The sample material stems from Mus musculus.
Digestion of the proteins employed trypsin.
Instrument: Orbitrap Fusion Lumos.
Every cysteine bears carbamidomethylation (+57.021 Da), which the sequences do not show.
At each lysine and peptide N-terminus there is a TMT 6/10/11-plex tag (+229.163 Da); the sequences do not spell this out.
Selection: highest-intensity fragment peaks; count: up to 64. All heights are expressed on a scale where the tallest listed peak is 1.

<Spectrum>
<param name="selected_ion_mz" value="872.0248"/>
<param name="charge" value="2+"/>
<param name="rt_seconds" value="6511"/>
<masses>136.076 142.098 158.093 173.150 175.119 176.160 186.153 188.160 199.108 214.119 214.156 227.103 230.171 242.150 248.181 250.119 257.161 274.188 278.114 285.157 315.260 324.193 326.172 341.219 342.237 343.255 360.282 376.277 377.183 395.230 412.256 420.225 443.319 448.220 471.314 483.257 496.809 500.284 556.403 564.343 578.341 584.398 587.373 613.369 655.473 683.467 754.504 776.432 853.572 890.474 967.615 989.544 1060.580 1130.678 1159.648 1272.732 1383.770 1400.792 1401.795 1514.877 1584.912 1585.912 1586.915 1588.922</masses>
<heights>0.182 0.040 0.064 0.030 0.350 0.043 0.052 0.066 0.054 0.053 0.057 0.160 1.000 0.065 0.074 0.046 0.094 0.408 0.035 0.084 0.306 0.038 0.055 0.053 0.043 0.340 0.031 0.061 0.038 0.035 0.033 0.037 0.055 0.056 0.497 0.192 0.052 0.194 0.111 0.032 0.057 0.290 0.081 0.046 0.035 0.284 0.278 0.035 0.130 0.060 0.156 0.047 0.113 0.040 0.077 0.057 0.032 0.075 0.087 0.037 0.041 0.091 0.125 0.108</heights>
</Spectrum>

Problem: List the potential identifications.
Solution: IQLVAVNYIPEVR (high)

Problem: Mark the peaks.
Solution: 136.08 [Y immonium]; 158.09 [y1-NH3]; 175.12 [y1]; 199.11 [internal PE-CO]; 214.12 [internal VN]; 214.16 [internal QL-CO]; 227.10 [internal PE]; 230.17 [tag ion]; 242.15 [internal QL]; 250.12 [internal NY-CO]; 257.16 [y2-NH3]; 274.19 [y2]; 278.11 [internal NY]; 285.16 [internal AVN]; 315.26 [a1]; 326.17 [internal PEV]; 341.22 [internal QLV]; 343.26 [b1]; 377.18 [internal VNY]; 412.26 [internal QLVA]; 443.32 [a2]; 448.22 [internal AVNY]; 471.31 [b2]; 483.26 [y4-NH3]; 500.28 [y4]; 556.40 [a3]; 584.40 [b3]; 613.37 [y5]; 655.47 [a4]; 683.47 [b4]; 754.50 [b5]; 776.43 [y6]; 853.57 [b6]; 890.47 [y7]; 967.62 [b7]; 989.54 [y8]; 1060.58 [y9]; 1130.68 [b8]; 1159.65 [y10]; 1272.73 [y11]; 1383.77 [y12-NH3]; 1400.79 [y12]; 1401.80 [y12 isotope]

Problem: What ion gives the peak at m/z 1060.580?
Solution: The peak at m/z 1060.580 is assigned to y9, which represents the last 9 residues (AVNYIPEVR), charge 1+.

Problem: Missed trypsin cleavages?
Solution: It has none.

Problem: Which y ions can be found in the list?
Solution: y1, y2, y4, y5, y6, y7, y8, y9, y10, y11 and y12.